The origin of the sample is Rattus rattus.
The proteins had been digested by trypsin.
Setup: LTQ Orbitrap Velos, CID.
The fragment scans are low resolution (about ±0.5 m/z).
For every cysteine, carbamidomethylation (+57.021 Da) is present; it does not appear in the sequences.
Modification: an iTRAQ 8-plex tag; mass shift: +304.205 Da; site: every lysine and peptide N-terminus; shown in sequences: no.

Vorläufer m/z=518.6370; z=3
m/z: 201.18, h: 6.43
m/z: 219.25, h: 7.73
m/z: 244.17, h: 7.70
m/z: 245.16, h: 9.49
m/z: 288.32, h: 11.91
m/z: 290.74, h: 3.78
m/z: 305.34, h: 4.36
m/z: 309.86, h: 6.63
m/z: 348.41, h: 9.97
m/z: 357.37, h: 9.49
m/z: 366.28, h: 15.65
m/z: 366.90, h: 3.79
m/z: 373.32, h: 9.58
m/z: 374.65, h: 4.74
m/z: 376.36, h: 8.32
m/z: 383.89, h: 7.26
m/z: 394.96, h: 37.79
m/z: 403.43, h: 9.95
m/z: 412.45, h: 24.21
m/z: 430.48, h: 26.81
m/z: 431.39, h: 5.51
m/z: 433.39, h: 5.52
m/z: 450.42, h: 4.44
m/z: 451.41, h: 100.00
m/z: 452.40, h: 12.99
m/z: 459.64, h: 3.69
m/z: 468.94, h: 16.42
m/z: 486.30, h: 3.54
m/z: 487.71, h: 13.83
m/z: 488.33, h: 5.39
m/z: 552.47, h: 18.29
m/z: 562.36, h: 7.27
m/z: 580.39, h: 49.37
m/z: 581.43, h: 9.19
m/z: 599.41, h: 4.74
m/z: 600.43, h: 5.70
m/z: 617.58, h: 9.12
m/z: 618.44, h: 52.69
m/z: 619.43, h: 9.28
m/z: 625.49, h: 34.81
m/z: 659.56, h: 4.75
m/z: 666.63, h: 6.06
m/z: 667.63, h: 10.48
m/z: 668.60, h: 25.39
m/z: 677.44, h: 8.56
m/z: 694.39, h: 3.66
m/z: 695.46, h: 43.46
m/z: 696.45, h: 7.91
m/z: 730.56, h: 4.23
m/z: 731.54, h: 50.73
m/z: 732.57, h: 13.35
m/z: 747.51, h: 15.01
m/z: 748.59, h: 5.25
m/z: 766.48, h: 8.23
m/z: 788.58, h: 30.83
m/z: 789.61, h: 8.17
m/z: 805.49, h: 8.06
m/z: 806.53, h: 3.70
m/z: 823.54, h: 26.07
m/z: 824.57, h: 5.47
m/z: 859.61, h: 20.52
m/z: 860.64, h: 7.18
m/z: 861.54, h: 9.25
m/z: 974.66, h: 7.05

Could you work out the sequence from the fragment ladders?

The precursor ion at m/z 518.6370 carries charge 3+, so its neutral mass is 1552.889 Da.

In the y series, reading runs from the C-terminus and begins at water plus a proton (19.018):
y1 451.41: +432.39 = K(+304.21)
y2 580.39: +128.98 = E
y3 695.46: +115.07 = D
y4 766.48: +71.02 = A
y5 823.54: +57.06 = G
End of the y ladder to MH+: 730.36 = residues left unassigned

b ions read from the N-terminal end; the starting point is a proton (1.007):
b1 376.36: +375.35 = A with the terminal +304.21
b3 618.44: +242.08 = a gap that may be E + L/I, or N + Q (this step gives no order)
b4 731.54: +113.10 = L/I
b5 788.58: +57.04 = G
b6 859.61: +71.03 = A
b7 974.66: +115.05 = D
Remainder from the last b ion to MH+ minus water: 561.23 = a gap that may be E + K(+304.21) (this step gives no order)

These singly charged ions give only part of the sequence: A[242.08]LGADEK. Mass does not tell L from I, so L stands for either.

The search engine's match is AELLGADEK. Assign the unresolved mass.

- EL: calculated 242.127, observed 242.08
The peptide's calculated mass is 1552.892 Da.

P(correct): 0.99
Interpreted peaks:
ion	m/z
y1	451.41
y2	580.39
y2^2	290.74
y3	695.46
y4	766.48
y4^2	383.89
y5	823.54
y5^2	412.45
y6^2	468.94
b1	376.36
b3	618.44
b4	731.54
b4^2	366.28
b5	788.58
b5^2	394.96
b6	859.61
b6^2	430.48
b7	974.66
b7^2	487.71
b8^2	552.47
y1-18	433.39
y2-18	562.36
y3-18	677.44
y5-18	805.49
y5-18^2	403.43
b3-18	600.43
b4-18^2	357.37
y3^2 or a1	348.41
y1 isotope	452.40
y2 isotope	581.43
b3 isotope	619.43
y3 isotope	696.45
b4 isotope	732.57
b5 isotope	789.61
y5 isotope	824.57
b6 isotope	860.64